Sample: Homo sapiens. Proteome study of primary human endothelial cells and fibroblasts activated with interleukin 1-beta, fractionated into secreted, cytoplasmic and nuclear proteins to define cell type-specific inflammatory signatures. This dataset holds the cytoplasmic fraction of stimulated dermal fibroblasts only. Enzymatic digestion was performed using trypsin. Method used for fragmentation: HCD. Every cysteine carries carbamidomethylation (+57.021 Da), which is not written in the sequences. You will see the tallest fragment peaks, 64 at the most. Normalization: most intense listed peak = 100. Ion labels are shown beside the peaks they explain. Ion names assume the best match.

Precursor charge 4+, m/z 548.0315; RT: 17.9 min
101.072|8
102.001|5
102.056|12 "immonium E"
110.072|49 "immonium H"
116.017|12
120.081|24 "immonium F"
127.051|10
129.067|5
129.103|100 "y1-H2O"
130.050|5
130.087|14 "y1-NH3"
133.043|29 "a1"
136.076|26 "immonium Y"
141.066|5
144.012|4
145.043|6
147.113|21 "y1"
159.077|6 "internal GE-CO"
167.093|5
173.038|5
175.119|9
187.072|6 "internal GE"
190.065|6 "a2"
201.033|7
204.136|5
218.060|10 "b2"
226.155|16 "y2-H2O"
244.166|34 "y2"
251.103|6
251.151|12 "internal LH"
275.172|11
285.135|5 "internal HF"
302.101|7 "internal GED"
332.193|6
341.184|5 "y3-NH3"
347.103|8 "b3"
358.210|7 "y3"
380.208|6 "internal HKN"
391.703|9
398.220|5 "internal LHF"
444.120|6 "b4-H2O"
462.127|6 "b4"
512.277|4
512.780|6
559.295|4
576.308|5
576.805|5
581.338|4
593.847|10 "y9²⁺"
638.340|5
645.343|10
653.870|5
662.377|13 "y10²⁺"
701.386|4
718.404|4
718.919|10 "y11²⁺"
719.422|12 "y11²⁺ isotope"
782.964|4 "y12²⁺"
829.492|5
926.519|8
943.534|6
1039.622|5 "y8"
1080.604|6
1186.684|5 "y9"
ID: CGEDYKLHFIFRHKNPK
Est. probability: 0.99
Modifications: only the fixed ones
Elemental formula: C100H149N29O25S
Calculated monoisotopic mass: 2188.1000 Da
Intensity explained: 70%
Source protein: Calnexin (CANX, P27824)
Organism: Homo sapiens
Precursor neutral mass: 2188.097 Da
Residues the ladder does not order: C1-G2, I10-K14